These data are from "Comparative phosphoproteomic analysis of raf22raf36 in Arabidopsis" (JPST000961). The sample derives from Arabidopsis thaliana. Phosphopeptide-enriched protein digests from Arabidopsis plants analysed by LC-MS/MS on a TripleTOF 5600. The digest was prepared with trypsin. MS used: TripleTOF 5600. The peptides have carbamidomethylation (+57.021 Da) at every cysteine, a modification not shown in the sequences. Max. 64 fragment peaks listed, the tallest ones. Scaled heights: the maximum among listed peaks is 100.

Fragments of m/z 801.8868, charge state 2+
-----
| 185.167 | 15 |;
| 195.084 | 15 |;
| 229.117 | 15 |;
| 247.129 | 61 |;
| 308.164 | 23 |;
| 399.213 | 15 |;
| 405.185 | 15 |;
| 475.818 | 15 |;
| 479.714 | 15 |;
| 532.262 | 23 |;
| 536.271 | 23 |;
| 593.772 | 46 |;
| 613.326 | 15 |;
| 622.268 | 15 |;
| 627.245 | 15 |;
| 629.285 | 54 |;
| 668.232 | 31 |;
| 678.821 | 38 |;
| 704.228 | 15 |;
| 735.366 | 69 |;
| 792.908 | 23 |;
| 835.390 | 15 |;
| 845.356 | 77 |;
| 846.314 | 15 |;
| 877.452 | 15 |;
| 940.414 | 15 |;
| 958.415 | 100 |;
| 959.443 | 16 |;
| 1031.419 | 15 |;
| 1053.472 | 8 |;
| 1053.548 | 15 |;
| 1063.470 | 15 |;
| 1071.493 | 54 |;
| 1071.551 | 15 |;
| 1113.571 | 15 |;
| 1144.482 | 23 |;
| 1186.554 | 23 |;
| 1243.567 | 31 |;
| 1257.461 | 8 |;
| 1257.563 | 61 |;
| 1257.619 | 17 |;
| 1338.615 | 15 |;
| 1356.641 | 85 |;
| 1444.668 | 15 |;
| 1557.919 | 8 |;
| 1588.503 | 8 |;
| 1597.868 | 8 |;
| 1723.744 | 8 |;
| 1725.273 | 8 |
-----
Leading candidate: GHYTEGAELIDAVLD
Estimated confidence: 99%
PTMs: none | Theoretical neutral mass: 1601.7573 Da | Mass error: +1.1 ppm | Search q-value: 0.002 | Specificity: one end was not made by the enzyme
What each peak is: 195.084 (b(2)); 229.117 (y(2)-H2O); 247.129 (y(2)); 479.714 (b(9)(2+)); 532.262 (y(5)); 593.772 (b(11)(2+)); 627.245 (b(6)-H2O); 629.285 (b(12)(2+)); 678.821 (b(13)(2+)); 735.366 (b(14)(2+)); 845.356 (b(8)); 940.414 (b(9)-H2O); 958.415 (b(9)); 1071.493 (b(10)); 1186.554 (b(11)); 1257.563 (b(12)); 1338.615 (b(13)-H2O); 1356.641 (b(13))